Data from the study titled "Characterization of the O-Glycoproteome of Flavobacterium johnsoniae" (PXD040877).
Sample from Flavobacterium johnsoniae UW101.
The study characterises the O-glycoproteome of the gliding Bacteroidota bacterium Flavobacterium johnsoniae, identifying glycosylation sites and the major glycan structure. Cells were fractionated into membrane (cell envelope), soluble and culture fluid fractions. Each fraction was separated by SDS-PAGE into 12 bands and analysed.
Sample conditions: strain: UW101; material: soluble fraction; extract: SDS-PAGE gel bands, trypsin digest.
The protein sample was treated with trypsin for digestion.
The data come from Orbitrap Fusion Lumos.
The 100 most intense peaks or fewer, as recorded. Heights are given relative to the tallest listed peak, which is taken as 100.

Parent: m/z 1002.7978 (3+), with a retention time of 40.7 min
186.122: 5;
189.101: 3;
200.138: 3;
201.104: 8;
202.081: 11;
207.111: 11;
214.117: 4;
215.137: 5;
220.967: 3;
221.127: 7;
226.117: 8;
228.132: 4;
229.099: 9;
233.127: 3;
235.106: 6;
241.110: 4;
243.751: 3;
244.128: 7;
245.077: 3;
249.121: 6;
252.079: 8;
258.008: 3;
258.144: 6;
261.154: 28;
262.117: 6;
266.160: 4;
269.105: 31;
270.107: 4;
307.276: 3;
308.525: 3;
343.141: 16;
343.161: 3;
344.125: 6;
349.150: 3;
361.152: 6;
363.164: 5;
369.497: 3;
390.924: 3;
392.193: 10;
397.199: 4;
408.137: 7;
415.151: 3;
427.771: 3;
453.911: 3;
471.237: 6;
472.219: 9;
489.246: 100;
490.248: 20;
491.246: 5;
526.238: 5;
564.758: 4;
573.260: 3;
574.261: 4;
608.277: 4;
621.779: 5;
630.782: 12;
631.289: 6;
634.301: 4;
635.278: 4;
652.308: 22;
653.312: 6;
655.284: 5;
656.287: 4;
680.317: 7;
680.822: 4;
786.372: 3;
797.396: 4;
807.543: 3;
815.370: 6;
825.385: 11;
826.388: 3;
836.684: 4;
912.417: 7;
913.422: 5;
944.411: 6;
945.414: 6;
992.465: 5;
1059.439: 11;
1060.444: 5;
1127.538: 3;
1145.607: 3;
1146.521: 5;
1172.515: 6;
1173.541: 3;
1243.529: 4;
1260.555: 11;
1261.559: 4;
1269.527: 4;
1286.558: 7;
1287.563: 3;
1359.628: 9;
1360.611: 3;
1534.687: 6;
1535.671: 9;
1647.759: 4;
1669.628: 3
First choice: MHKEEGLSFSNVITFNLDEYYPMNK
Estimated probability: 99%
PTMs: none | Formula: C135H200N32O42S2 | Cleavages seen: 19 of 24 | Taxon: Flavobacterium johnsoniae | Observed mass: 3005.372 Da
Interpreted peaks:
186.122	int NV-CO
200.138	int NL-CO
201.104	int PM-CO
202.081	int SN
207.111	int SF-CO
214.117	int NV
215.137	int IT
221.127	int TF-CO
228.132	int NL
229.099	int PM
235.106	int SF
241.110	a2
244.128	y2-NH3
245.077	int DE
249.121	int TF
258.144	int KE
261.154	y2
262.117	int FN
266.160	int HK
269.105	b2
270.107	b2 M+1
343.141	int PMN
343.161	int NLD
349.150	int FSN
363.164	int TFN
392.193	y3
397.199	b3
408.137	int DEY
471.237	y4-H2O
472.219	y4-NH3
489.246	y4
490.248	y4 M+1
526.238	b4
564.758	b10-H2O^2
621.779	b11-H2O^2
630.782	b11^2
631.289	b11^2 M+1
635.278	y5-NH3
652.308	y5
653.312	y5 M+1
655.284	b5
656.287	b5 M+1
680.317	b12^2
680.822	b12^2 M+1
797.396	a7
815.370	y6
825.385	b7
826.388	b7 M+1
912.417	b8
913.422	b8 M+1
944.411	y7
945.414	y7 M+1
1059.439	y8
1060.444	y8 M+1
1146.521	b10
1172.515	y9
1243.529	b11-NH3
1260.555	b11
1261.559	b11 M+1
1269.527	y10-NH3
1286.558	y10
1287.563	y10 M+1
1359.628	b12
1534.687	y12
1647.759	y13